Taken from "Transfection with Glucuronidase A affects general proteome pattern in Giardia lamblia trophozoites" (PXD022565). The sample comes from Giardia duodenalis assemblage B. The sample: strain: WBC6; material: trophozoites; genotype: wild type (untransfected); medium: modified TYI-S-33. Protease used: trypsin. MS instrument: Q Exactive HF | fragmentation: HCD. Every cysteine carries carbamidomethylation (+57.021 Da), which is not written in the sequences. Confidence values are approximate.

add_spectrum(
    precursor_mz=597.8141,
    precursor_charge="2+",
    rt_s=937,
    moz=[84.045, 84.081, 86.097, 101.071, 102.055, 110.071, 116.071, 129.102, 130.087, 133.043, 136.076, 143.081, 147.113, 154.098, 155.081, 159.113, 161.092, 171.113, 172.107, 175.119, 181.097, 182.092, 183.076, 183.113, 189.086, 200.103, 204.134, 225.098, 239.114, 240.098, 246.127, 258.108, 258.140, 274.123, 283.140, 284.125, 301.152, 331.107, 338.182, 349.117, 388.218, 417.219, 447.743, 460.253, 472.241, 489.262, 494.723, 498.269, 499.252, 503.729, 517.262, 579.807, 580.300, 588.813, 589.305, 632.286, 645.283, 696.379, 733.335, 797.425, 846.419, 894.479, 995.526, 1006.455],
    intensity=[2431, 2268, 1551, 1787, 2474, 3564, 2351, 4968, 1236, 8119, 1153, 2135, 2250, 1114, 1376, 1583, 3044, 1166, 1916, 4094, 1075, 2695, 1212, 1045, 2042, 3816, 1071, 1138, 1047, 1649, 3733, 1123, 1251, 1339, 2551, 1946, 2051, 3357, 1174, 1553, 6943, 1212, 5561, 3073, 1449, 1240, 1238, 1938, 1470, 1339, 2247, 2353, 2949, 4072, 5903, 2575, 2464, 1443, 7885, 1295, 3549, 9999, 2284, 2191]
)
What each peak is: 894.479 (y(8)), 589.305 (precursor-NH3^2+), 447.743 (y(8)^2+), 175.119 (y(1)), 588.813 (precursor-H2O^2+), 200.103 (b(2)), 110.071 (imm. H), 460.253 (y(4)), 182.092 (b(2)-H2O), 283.140 (b(3)-H2O), 102.055 (imm. E), 84.045 (imm. E-H2O), 995.526 (y(9)), 301.152 (b(3)), 284.125 (b(3)-NH3), 498.269 (y(9)^2+), 172.107 (a(2)), 101.071 (a(1)), 499.252 (b(5)), 696.379 (y(6)), 797.425 (y(7)), 489.262 (y(9)-H2O^2+), 183.076 (b(2)-NH3), 338.182 (internal TVH)
Peptide: QATPTVHGVER, 99%
Elemental formula: C50H83N17O17
Error: -1.4 ppm
Intensity explained: 43%
Bond coverage: 6 of 10
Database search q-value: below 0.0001
Precursor neutral mass: 1193.614 Da
Residues whose order the peaks leave open: Q1-A2, V6-H7, G8-E10
Probably co-isolated: STCLTDEPSGK (2+), giving 147.113 (y(1)), 189.086 (b(2)), 204.134 (y(2)), 349.117 (b(3)), 388.218 (y(4)), 517.262 (y(5)), 632.286 (y(6)), 733.335 (y(7)), 846.419 (y(8)), 1006.455 (y(9))